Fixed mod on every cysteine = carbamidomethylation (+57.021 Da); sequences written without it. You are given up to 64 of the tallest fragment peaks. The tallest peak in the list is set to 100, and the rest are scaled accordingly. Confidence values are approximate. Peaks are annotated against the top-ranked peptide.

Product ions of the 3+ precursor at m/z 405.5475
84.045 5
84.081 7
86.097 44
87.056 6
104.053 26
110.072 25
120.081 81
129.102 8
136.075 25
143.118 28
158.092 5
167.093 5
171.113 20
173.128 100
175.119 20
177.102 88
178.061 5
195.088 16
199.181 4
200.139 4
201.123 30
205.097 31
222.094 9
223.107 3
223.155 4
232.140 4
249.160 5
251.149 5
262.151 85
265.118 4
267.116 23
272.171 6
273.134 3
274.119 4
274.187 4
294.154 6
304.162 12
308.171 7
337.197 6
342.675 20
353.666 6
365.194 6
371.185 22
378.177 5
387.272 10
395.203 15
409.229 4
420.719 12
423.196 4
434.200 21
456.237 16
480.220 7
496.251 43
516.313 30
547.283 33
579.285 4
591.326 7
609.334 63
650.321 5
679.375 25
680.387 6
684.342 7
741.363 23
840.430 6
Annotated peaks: 86.097 immonium L/I, 110.072 immonium H, 120.081 immonium F, 143.118 int VA-CO, 158.092 y1-NH3, 167.093 int GH-CO, 171.113 int VA, 175.119 y1, 177.102 a2, 195.088 int GH, 205.097 b2, 223.155 int HL-CO, 251.149 int HL, 262.151 y2, 294.154 int VGH, 304.162 b3, 308.171 int GHL, 342.675 y6^2, 365.194 int AVGH, 371.185 y7^2, 420.719 y8^2, 423.196 int HLGD, 434.200 y4, 456.237 y9^2, 547.283 y5, 684.342 y6, 741.363 y7, 840.430 y8
Likeliest peptide: GFVAVGHLGDSR
Match probability: 99%
Calculated mass: 1213.6204 Da; Matched intensity: 55%; Bonds covered: 9 of 11; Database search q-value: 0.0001; From protein: Serine-threonine phosophatase 2C (PP2C) (TGGT1_231850, A0A125YZ63); Protein positions: 155-166; Order not fixed by the main ion series: G1-F2, G9-D10

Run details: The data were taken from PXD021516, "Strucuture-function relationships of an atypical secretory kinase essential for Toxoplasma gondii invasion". Material from Toxoplasma gondii GT1 was analysed. Peptides were produced with trypsin as the protease. Tandem mass spectra were obtained on Q Exactive Plus.